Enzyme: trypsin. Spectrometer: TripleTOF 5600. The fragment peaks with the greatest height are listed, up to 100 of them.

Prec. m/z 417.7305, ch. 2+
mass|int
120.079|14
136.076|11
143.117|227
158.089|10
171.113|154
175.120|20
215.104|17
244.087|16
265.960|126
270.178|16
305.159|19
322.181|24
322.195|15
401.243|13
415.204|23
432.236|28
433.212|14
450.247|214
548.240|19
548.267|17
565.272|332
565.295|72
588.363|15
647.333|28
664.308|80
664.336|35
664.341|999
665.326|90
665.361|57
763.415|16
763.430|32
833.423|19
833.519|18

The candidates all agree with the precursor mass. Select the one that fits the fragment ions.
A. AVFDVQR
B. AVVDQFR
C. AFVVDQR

B; AVVDQFR. Count of matched b and y ions: 5 for A, 8 for B and 2 for C.

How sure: near certain
What each peak is: {"664.341": "y5", "565.272": "y4", "143.117": "a2", "450.247": "y3", "171.113": "b2", "432.236": "y3-H2O", "322.181": "y2", "175.120": "y1", "305.159": "y2-NH3", "548.240": "y4-NH3", "215.104": "internal VD", "270.178": "b3", "763.415": "y6", "433.212": "y3-NH3", "120.079": "Imm-F", "158.089": "y1-NH3"}